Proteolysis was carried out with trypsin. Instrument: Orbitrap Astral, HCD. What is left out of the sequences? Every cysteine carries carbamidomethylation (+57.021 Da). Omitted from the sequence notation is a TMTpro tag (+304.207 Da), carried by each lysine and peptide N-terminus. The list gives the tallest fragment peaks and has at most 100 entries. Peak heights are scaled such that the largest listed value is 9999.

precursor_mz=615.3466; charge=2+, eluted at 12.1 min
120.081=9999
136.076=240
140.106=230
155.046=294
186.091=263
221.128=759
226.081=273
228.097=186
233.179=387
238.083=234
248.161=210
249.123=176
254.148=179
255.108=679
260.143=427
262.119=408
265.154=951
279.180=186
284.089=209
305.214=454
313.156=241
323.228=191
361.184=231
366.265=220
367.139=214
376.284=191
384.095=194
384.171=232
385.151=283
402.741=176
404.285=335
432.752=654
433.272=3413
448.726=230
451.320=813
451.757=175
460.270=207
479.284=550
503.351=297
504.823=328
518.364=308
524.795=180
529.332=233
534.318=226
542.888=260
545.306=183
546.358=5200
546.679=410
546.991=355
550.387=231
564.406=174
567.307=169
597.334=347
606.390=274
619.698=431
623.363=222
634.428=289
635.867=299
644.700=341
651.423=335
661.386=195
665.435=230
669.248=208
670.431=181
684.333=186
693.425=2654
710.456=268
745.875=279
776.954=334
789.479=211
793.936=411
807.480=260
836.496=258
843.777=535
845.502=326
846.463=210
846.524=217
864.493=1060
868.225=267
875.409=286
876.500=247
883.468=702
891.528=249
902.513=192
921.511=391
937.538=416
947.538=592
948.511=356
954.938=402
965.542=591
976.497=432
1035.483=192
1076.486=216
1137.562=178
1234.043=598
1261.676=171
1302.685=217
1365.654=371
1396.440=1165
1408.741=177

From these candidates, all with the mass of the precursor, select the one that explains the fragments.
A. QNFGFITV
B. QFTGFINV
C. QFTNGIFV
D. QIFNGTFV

Option D. A count of matched b and y ions gives 2 for A, 1 for B, 3 for C and 8 for D.

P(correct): 95%
Labelled peaks: y2 265.15, y6 684.33, b1 433.27, b2 546.36, b3 693.43, b4 807.48, b5 864.49, b6 965.54, b2-NH3 529.33, b5-H2O 846.46, b6-H2O 947.54, b6-NH3 948.51, a2 518.36, a3 665.44, a5 836.50, a6 937.54, int TF-CO 221.13, int TF 249.12, int FN 262.12, imm(F) 120.08, intact tag 305.21